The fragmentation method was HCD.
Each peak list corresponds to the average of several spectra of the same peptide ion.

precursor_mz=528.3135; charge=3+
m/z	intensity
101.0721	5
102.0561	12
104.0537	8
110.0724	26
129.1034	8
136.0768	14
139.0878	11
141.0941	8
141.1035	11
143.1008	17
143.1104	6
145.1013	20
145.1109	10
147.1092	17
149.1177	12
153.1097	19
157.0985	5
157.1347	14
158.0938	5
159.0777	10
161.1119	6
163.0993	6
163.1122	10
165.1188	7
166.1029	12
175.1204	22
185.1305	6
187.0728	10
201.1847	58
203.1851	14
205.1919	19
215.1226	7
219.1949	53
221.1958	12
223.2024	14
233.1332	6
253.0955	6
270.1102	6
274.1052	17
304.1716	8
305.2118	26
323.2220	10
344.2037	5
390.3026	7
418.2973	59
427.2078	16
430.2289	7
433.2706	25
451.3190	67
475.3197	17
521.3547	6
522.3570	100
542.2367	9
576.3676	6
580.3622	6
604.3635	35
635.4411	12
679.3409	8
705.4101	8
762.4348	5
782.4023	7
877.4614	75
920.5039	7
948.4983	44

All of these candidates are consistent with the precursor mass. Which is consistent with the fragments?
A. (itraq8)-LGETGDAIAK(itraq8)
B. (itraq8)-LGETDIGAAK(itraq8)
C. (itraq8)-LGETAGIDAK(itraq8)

Best fit: A
Compare the matched b and y ions: 10 for A, 6 for B and 6 for C.

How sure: high, 99%
Annotated peaks: 102.0561 -> imm(E) | 274.1052 -> internal TGD | 305.2118 -> intact tag | 390.3026 -> a1+ | 418.2973 -> b1+ | 451.3190 -> y1+ | 475.3197 -> b2+ | 522.3570 -> y2+ | 576.3676 -> a3+ | 604.3635 -> b3+ | 635.4411 -> y3+ | 705.4101 -> b4+ | 762.4348 -> b5+ | 877.4614 -> b6+ | 920.5039 -> a7+ | 948.4983 -> b7+